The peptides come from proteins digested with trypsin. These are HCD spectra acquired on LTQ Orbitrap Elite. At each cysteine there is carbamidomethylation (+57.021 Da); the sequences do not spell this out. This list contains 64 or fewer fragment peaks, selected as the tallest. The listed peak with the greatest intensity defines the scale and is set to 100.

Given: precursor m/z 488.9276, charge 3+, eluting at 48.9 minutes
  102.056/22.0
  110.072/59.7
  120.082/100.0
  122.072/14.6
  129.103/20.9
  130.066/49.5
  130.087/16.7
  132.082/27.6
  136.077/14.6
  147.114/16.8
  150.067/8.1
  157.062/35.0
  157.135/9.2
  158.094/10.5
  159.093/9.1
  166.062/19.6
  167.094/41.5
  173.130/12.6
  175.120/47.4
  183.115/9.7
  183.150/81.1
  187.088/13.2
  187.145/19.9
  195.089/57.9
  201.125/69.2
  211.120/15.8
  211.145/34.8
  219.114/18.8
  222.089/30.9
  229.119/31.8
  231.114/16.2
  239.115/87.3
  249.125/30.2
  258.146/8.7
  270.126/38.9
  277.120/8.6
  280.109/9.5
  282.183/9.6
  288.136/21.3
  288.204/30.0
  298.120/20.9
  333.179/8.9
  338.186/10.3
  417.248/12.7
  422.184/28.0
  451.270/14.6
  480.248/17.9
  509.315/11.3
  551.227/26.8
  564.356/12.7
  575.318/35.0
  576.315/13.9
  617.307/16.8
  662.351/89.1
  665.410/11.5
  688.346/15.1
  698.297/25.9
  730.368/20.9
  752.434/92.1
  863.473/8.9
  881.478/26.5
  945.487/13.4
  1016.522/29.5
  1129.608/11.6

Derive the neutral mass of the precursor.
1463.761 Da; that is (m/z − 1.00728) times 3.

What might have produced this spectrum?
THPLASGLAHFGEK (confidence 0.99)

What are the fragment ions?
Imm-E (102.056), Imm-H (110.072), Imm-F (120.082), y1-H2O (129.103), y1-NH3 (130.087), y1 (147.114), y3++ (167.094), a2 (211.120), b2 (239.115), y2-H2O (258.146), internal PLA (282.183), y3 (333.179), y4 (480.248), y5 (617.307), y6 (688.346), y9 (945.487), y10 (1016.522), y11 (1129.608)